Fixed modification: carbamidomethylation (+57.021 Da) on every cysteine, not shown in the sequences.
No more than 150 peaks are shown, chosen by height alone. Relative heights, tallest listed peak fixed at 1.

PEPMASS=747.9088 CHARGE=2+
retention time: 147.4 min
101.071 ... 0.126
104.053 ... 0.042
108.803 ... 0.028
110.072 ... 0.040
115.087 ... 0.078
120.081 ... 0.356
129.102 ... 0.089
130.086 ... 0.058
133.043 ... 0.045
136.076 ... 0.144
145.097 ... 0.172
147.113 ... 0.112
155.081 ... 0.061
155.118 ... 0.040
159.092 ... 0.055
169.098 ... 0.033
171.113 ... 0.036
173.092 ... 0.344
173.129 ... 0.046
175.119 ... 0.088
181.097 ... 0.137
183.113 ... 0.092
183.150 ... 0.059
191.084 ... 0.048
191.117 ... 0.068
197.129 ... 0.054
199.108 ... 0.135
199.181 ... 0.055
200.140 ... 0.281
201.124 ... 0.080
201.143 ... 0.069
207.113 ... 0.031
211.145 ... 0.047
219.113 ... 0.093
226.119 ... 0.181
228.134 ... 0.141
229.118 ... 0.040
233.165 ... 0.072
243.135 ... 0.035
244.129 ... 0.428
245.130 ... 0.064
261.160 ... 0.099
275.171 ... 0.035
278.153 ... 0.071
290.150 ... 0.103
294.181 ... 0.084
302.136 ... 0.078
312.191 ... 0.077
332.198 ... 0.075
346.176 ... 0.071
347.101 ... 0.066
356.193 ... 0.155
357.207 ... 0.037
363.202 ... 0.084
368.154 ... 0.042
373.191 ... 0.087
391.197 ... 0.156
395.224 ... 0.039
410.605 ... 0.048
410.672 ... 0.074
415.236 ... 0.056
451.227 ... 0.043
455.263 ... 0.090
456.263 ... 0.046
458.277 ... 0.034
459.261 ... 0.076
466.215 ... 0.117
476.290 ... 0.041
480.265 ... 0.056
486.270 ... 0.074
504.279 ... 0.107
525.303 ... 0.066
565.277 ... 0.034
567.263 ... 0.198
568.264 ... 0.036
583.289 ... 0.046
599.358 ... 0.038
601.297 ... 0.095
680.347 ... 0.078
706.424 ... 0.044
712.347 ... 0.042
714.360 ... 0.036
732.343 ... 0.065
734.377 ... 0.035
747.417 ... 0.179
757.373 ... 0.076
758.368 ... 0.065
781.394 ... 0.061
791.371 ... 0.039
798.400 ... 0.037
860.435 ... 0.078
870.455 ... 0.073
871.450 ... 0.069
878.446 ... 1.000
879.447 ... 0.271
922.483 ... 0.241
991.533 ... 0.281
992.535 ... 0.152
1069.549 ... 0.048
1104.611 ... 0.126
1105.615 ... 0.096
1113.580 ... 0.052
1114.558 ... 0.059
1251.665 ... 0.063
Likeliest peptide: TAAFLLPTLTGMMK
ID confidence: very strong, 99%
Chemical formula: C68H115N15O18S2 | Monoisotopic mass: 1493.7986 Da | Intensity explained: 61% | Bond coverage: 11 of 13 | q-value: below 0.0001 | Protein match: RNA helicase (DPMN_105108, A0A9D4HE82) | Observed mass: 1493.803 Da
Annotated peaks:
104.05: imm M
120.08: imm F
129.10: y1-H2O
130.09: y1-NH3
145.10: a2
147.11: y1
155.08: b2-H2O
171.11: int(PT-CO)
173.09: b2
181.10: int(PT-H2O)
183.15: int(LP-CO)
191.12: int(AF-CO)
199.11: int(PT)
211.15: int(LP)
219.11: int(AF)
226.12: b3-H2O
233.17: int(FL-CO)
244.13: b3
245.13: b3 isotope
261.16: int(FL)
278.15: y2
290.15: int(AAF)
294.18: int(LPT-H2O)
312.19: int(LPT)
332.20: int(AFL)
363.20: a4
373.19: b4-H2O
391.20: b4
466.22: y4
476.29: a5
486.27: b5-H2O
504.28: b5
567.26: y5
568.26: y5 isotope
599.36: b6-H2O
601.30: int(PTLTGM)
680.35: y6
781.39: y7
860.44: y8-H2O
878.45: y8
879.45: y8 isotope
991.53: y9
992.54: y9 isotope
1104.61: y10
1105.62: y10 isotope

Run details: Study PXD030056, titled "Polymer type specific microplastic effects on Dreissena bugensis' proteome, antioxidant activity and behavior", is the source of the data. Origin (species): Dreissena rostriformis bugensis. Sample details: material: digestive gland. Enzyme used for proteolysis: trypsin. Acquisition was done on Q Exactive HF-X.